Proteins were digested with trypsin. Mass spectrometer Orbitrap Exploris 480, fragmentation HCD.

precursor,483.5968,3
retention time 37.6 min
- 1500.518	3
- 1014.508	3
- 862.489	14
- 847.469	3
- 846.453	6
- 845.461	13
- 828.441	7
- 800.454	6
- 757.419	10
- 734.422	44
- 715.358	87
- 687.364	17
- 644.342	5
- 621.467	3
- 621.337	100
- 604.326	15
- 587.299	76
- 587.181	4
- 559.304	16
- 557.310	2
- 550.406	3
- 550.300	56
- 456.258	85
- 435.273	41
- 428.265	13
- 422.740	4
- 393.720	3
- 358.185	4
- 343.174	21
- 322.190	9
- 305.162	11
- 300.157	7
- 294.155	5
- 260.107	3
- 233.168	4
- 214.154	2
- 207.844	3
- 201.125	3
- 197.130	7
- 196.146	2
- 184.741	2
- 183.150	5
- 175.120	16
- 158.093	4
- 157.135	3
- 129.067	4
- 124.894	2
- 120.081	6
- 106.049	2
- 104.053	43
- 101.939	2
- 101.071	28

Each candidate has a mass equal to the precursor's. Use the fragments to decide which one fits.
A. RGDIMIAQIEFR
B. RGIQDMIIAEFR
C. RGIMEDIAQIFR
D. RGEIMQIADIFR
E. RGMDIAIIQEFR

Option: D; peptide: RGEIMQIADIFR. A count of matched b and y ions gives 2 for A, 2 for B, 7 for C, 15 for D and 2 for E.

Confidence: almost certain, 99%
Annotation:
175.12 y1
322.19 y2
435.27 y3
550.30 y4
621.34 y5
734.42 y6
862.49 y7
343.17 b3
456.26 b4
587.30 b5
294.16 b5^2
715.36 b6
358.19 b6^2
828.44 b7
1014.51 b9
158.09 y1-17
305.16 y2-17
845.46 y7-17
422.74 y7-18^2
428.27 a4
559.30 a5
687.36 a6
260.11 internal-MQ
300.16 internal-GEI
101.07 imm Q
104.05 imm M
120.08 imm F